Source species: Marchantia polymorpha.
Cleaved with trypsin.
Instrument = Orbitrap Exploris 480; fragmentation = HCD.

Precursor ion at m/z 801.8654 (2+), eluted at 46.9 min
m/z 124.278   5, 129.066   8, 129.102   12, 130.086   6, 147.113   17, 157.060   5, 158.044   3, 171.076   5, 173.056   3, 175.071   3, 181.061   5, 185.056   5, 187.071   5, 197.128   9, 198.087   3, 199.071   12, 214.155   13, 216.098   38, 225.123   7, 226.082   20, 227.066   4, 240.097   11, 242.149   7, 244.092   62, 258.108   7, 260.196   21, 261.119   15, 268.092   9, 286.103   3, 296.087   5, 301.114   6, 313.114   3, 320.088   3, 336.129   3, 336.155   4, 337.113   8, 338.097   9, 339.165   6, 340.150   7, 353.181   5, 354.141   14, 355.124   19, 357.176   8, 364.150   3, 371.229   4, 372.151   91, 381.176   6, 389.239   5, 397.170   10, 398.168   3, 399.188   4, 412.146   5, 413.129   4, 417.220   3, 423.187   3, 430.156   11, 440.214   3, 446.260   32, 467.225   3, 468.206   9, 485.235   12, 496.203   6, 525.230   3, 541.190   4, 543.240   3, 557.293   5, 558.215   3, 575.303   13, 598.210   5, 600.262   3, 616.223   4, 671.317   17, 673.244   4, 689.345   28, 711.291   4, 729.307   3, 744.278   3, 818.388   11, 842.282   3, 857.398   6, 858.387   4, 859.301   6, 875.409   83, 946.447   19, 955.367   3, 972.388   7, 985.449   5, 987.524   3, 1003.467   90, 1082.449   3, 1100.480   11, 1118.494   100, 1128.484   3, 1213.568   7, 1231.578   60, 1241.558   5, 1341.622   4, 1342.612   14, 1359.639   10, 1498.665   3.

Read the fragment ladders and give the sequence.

Precursor (2+) at m/z 801.8654: neutral mass 1601.716 Da.

Take water plus a proton (19.018) as the start and read the y series from the C-terminus:
y1 147.113: +128.095 = K
y2 260.196: +113.083 = L/I
y3 389.239: +129.043 = E
y4 446.260: +57.021 = G
y5 575.303: +129.043 = E
y6 689.345: +114.042 = N
y7 818.388: +129.043 = E
y8 875.409: +57.021 = G
y9 946.447: +71.038 = A
y10 1003.467: +57.020 = G
y11 1118.494: +115.027 = D
y12 1231.578: +113.084 = L/I
y13 1359.639: +128.061 = Q
Last y ion to whole peptide (MH+): 243.08 = a gap that fits D + Q, or E + N, or G + W (order open)

For the b series, read from the N-terminus and start from a proton (1.007):
b2 244.092: +243.085 = a gap that fits D + Q, or E + N, or G + W (order open)
b3 372.151: +128.059 = Q
b4 485.235: +113.084 = L/I
b5 600.262: +115.027 = D

These singly charged ions give only part of the sequence: [gap 243.085]QLDGAGENEGELK. Leu and Ile weigh the same, so both are written L.

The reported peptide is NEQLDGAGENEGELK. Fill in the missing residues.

NE accounts for the 243.085 gap (calc. 243.086).
The whole peptide comes to 1601.717 Da, against 1601.716 measured.

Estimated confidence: very high, 99%
Ion assignments:
* 129.066 = GA internal
* 129.102 = y_1-H2O
* 130.086 = y_1-NH3
* 147.113 = y_1
* 173.056 = DG internal
* 187.071 = GE internal
* 214.155 = QL-CO internal
* 216.098 = a_2
* 226.082 = b_2-H2O
* 227.066 = b_2-NH3
* 240.097 = EQ-H2O internal
* 242.149 = QL internal
* 244.092 = b_2
* 258.108 = EQ internal
* 260.196 = y_2
* 301.114 = GEN internal
* 354.141 = b_3-H2O
* 355.124 = b_3-NH3
* 357.176 = QLD internal
* 371.229 = y_3-H2O
* 372.151 = b_3
* 389.239 = y_3
* 430.156 = GENE internal
* 446.260 = y_4
* 467.225 = b_4-H2O
* 468.206 = b_4-NH3
* 485.235 = b_4
* 557.293 = y_5-H2O
* 575.303 = y_5
* 600.262 = b_5
* 671.317 = y_13-H2O^2
* 689.345 = y_6
* 711.291 = b_7-NH3
* 818.388 = y_7
* 857.398 = y_8-H2O
* 858.387 = y_8-NH3
* 875.409 = y_8
* 946.447 = y_9
* 985.449 = y_10-H2O
* 1003.467 = y_10
* 1100.480 = y_11-H2O
* 1118.494 = y_11
* 1213.568 = y_12-H2O
* 1231.578 = y_12
* 1341.622 = y_13-H2O
* 1342.612 = y_13-NH3
* 1359.639 = y_13